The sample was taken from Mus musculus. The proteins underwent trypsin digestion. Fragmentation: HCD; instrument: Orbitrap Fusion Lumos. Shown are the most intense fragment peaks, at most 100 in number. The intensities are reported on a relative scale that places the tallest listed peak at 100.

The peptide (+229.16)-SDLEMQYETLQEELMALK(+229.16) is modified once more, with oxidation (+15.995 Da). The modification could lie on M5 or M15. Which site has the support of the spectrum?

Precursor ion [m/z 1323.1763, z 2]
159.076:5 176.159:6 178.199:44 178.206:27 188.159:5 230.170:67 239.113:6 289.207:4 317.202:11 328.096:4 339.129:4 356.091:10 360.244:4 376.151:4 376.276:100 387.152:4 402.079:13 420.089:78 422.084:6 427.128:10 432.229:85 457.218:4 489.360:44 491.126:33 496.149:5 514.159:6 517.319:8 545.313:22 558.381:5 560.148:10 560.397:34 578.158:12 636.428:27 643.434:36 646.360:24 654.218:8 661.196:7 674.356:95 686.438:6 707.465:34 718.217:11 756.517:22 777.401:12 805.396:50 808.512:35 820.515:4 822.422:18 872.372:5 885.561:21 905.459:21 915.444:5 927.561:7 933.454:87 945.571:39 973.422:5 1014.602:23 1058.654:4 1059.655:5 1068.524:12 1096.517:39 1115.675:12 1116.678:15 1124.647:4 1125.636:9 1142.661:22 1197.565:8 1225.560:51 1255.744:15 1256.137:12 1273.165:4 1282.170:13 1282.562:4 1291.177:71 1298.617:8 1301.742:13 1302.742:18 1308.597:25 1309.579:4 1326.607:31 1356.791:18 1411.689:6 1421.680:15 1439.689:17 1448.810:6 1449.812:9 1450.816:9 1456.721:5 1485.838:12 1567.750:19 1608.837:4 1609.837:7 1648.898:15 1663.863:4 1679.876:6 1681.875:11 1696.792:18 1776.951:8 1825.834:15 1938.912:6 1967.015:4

Modification site M15, peptide (+229.16)-SDLEMQYETLQEELM(+15.99)ALK(+229.16). The modification must be on M15, not on M5, to fit b5 at 805.396, b6 at 933.454 and b8 at 1225.560.

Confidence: 99%
Labelled peaks:
376.28	y1
489.36	y2
560.40	y3
820.52	y5
317.20	b1
432.23	b2
545.31	b3
674.36	b4
805.40	b5
933.45	b6
1096.52	b7
1225.56	b8
1326.61	b9
1439.69	b10
1567.75	b11
1696.79	b12
1825.83	b13
1938.91	b14
643.43	y4-CH4SO
756.52	y5-CH4SO
885.56	y6-CH4SO
1014.60	y7-CH4SO
1142.66	y8-CH4SO
1255.74	y9-CH4SO
1301.74	y9-H2O
1356.79	y10-CH4SO
1485.84	y11-CH4SO
1648.90	y12-CH4SO
1776.95	y13-CH4SO
915.44	b6-H2O
1308.60	b9-H2O
1309.58	b9-NH3
1421.68	b10-H2O
289.21	a1
517.32	a3
646.36	a4
777.40	a5
905.46	a6
1068.52	a7
1197.57	a8
1298.62	a9
1411.69	a10
1291.18	parent-CH4SO(2+)
387.15	int QEE
230.17	tag ion
1302.74	y9-H2O 13C